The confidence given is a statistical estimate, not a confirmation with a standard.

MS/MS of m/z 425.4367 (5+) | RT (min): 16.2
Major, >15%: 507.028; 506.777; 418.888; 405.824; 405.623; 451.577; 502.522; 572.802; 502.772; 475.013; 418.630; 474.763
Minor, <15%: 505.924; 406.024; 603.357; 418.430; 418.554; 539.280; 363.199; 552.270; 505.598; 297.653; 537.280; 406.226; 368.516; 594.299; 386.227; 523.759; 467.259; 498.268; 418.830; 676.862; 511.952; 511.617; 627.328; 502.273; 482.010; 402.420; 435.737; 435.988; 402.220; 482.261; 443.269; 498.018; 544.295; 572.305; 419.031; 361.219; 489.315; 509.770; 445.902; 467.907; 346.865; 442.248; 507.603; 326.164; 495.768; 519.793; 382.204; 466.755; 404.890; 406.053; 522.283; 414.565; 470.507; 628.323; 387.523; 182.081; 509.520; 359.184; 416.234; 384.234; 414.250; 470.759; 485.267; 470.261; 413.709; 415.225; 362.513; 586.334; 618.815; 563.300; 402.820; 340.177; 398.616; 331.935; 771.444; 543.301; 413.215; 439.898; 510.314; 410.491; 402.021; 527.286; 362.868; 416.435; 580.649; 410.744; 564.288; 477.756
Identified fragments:
346.87,b9+++
361.22,y3
384.23,b3
386.23,y7++
405.62,y17^5
405.82,y17^5 M+1
406.02,y17^5 M+2
406.23,y17^5 M+3
451.58,b11+++
489.32,y4
505.60,y13+++
507.60,b13+++
519.79,b9++
543.30,y9++
580.65,y15+++
586.33,y5-NH3
603.36,y5
676.86,b11++
771.44,y7
First choice: VQRPKSARDWQPANKRSV [90%]
Mods: none
Mass error: -1.7 ppm
Intensity explained: 22%
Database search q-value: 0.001
Organism: Chlamydomonas reinhardtii
Residues the ladder does not order: Q2-R3, P4-K5, S6-D9, W10-Q11, P12-A13, R16-V18

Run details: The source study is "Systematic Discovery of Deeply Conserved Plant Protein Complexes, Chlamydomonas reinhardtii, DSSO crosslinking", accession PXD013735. Species sampled: Chlamydomonas reinhardtii. Recorded for this sample: run type: fraction series; strain: UTEX 90; material: whole-cell native extract; treatment: DSSO crosslinking (0.5 mM, 1 hour); extract: size exclusion chromatography fraction of native extract; fraction: SEC fraction 19. The digestion used chymotrypsin. Data were collected with CID fragmentation on Orbitrap Fusion Lumos.